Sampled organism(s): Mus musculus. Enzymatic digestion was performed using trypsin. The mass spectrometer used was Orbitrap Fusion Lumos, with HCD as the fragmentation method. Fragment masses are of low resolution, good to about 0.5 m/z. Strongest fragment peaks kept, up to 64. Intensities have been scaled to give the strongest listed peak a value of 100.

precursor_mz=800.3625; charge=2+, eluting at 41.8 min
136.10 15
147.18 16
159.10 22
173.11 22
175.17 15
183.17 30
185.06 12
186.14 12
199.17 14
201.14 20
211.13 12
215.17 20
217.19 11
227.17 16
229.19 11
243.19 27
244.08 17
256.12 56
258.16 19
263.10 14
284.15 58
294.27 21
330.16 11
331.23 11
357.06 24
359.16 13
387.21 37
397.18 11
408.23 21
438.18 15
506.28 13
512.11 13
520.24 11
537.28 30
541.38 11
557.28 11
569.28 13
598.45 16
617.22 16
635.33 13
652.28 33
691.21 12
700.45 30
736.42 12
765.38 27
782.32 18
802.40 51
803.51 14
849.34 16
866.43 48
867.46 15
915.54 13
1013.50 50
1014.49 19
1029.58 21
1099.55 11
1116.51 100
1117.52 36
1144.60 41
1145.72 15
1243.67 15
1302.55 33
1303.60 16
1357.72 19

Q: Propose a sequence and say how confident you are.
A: EAPWCFTLDENFK
Confidence: 99%

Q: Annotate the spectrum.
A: y1 = 147.18, imm W = 159.10, a2 = 173.11, b2-H2O = 183.17, b2 = 201.14, y2 = 294.27, y3 = 408.23, y4-NH3 = 520.24, y4 = 537.28, b5-H2O = 569.28, y5-NH3 = 635.33, y5 = 652.28, y11++ = 700.45, y6 = 765.38, y7 = 866.43, y7 isotope = 867.46, y8 = 1013.50, y8 isotope = 1014.49, y9 = 1116.51, y9 isotope = 1117.52, y10 = 1302.55, y10 isotope = 1303.60

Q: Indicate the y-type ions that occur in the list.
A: y1, y2, y3, y4, y5, y6, y7, y8, y9, y10 and y11.